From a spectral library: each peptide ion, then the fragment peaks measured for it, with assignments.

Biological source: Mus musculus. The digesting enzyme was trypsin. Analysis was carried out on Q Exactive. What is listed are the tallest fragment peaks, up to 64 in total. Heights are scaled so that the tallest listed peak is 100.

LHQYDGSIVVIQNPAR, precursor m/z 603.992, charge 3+
101.071 26 Q immonium
102.055 20
110.072 50 H immonium
120.081 11
129.102 34
130.086 9
133.043 7
136.076 33 Y immonium
143.118 11
147.112 12
157.133 8
166.061 11
169.097 12 internal PA
171.113 19
171.149 19 internal VV-CO
173.128 42 internal SI-CO
175.119 47 y1+
183.112 9 internal SI-H2O
183.149 7
185.165 21 internal IV-CO
187.071 11
199.144 11 internal VV
201.124 20 internal SI
212.103 8 internal NP
213.159 12 internal IV
215.139 13
221.103 8
223.155 8 a2+
234.124 9
242.150 20 internal IQ
243.109 11 internal QN
244.093 8
251.150 49 b2+
266.126 13 internal HQ
272.170 8
283.176 7
300.156 7
326.183 41 y3-NH3+
341.218 10 internal VIQ
343.209 42 y3+
379.209 36 b3+
392.174 8 b7-H2O++
432.248 7
440.226 18 y4-NH3+
457.251 43 y4+
513.312 5
542.271 7 b4+
567.297 13
568.287 21 y5-NH3+
585.310 85 y5+
657.297 10 b5+
698.394 100 y6+
714.320 13 b6+
783.341 46 b7-H2O+
797.463 83 y7+
801.350 46 b7+
836.530 12
886.437 11 a8+
896.386 25
896.544 14
897.415 10 b8-NH3+
914.438 27 b8+
937.423 8
1013.507 17 b9+
Estimated confidence: almost certain, 99%